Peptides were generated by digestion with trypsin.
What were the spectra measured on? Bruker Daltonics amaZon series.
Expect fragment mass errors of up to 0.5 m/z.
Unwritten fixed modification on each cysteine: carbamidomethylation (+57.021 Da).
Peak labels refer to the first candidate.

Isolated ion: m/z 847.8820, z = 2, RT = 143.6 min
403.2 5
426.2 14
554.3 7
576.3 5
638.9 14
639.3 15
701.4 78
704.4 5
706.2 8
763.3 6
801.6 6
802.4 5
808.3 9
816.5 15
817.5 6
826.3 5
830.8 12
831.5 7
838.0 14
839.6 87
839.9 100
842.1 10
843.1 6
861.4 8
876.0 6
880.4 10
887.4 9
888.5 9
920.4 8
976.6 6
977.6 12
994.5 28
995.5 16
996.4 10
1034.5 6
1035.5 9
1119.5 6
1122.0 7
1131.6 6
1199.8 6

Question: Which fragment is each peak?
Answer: y3 +NHR at 426.2; y4 +Q at 554.3; y5 +F at 701.4; y6 +D at 816.5; y7 +A at 887.4; y8 +F at 1034.5; y10^2 +EL at 638.9; b7 at 808.3; b9 +AD at 994.5; b8-18 at 861.4; b9-18 at 976.6; y6+i at 817.5; b9+i at 995.5

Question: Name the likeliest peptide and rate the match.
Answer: ATMDELFADFQNHR
Chance of being right: 99%

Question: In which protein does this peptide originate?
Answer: Dissimilatory sulfite reductase beta subunit (dsrB, Q93QV1), residues 164 to 177.

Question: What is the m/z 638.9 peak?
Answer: m/z 638.9 is labelled y10^2, which refers to the last 10 residues (ELFADFQNHR), charge 2+.

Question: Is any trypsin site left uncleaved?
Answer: No missed sites.

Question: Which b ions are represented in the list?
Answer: b7 and b9.